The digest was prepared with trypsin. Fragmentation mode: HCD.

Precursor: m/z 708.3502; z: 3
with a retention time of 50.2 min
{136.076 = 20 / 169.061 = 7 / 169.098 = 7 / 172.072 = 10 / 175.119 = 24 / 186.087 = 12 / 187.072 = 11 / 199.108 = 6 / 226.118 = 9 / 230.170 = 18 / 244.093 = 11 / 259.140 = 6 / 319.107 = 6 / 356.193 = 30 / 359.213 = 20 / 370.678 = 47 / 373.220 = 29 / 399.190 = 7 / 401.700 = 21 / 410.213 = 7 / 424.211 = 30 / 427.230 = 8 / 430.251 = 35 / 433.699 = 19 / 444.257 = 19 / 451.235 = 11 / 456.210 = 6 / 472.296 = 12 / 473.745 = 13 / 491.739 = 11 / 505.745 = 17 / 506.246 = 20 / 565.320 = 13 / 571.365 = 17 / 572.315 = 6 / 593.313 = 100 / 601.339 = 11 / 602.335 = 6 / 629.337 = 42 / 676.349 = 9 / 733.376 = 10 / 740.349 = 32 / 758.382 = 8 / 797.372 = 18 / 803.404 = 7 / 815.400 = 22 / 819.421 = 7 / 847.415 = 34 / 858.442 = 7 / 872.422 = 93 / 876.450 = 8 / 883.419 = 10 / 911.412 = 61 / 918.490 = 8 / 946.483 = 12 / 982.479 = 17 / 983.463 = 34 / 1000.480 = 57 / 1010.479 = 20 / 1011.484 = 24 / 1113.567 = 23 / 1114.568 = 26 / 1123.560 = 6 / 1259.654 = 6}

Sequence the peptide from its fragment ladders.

Precursor: m/z 708.3502; charge: 3+; neutral mass: 2122.029 Da.

y ions in order from the C-terminus, measured from water plus a proton (19.018):
y1 175.119: +156.101 = R
y3 373.220: +198.101 = a gap that fits P + T (order open)
y4 444.257: +71.037 = A
y5 572.315: +128.058 = Q
y6 629.337: +57.022 = G
y7 758.382: +129.045 = E
y8 815.400: +57.018 = G
y9 872.422: +57.022 = G
y10 1000.480: +128.058 = Q
y11 1113.567: +113.087 = L/I
MH+ - last y ion: 1009.47 = an unresolved gap

We read the b series from the N-terminus, starting from a proton (1.007):
b1 359.213: +358.206 = E with the terminal +229.16
b2 430.251: +71.038 = A
b3 593.313: +163.062 = Y
b4 740.349: +147.036 = M(+15.99)
b5 797.372: +57.023 = G
b6 911.412: +114.040 = N
b7 1010.479: +99.067 = V
b8 1123.560: +113.081 = L/I

Reading, N- to C-terminus: (tmt)-EAYM(ox)GNVLQGGEGQA<198.101>R (unresolved stretches are given as masses). L = Leu or Ile.

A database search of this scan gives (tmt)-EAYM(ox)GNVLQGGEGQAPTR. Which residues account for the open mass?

198.101: PT, 198.100 by calculation
Calculated mass 2122.032 Da; observed 2122.029 Da.

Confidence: 99%
Interpreted peaks: 175.119 -> y1 +R | 373.220 -> y3 +PT | 444.257 -> y4 +A | 572.315 -> y5 +Q | 629.337 -> y6 +G | 758.382 -> y7 +E | 815.400 -> y8 +G | 872.422 -> y9 +G | 1000.480 -> y10 +Q | 1113.567 -> y11 +L | 359.213 -> b1 +(tmt)-E | 430.251 -> b2 +A | 593.313 -> b3 +Y | 740.349 -> b4 +M(ox) | 797.372 -> b5 +G | 911.412 -> b6 +N | 1010.479 -> b7 +V | 1123.560 -> b8 +L | 259.140 -> y2-NH3 | 356.193 -> y3-NH3 | 427.230 -> y4-NH3 | 982.479 -> y10-H2O | 983.463 -> y10-NH3 | 491.739 -> y10-H2O 2+ | 676.349 -> b4-CH4SO | 733.376 -> b5-CH4SO | 847.415 -> b6-CH4SO | 946.483 -> b7-CH4SO | 565.320 -> a3 | 883.419 -> a6 | 169.061 -> internal GE-H2O | 169.098 -> internal AP | 172.072 -> internal GN | 186.087 -> internal QG | 187.072 -> internal GE | 199.108 -> internal PT | 244.093 -> internal GGE | 319.107 -> internal M(ox)GN | 136.076 -> immonium Y | 230.170 -> tag ion | 1011.484 -> b7 13C | 1114.568 -> y11 13C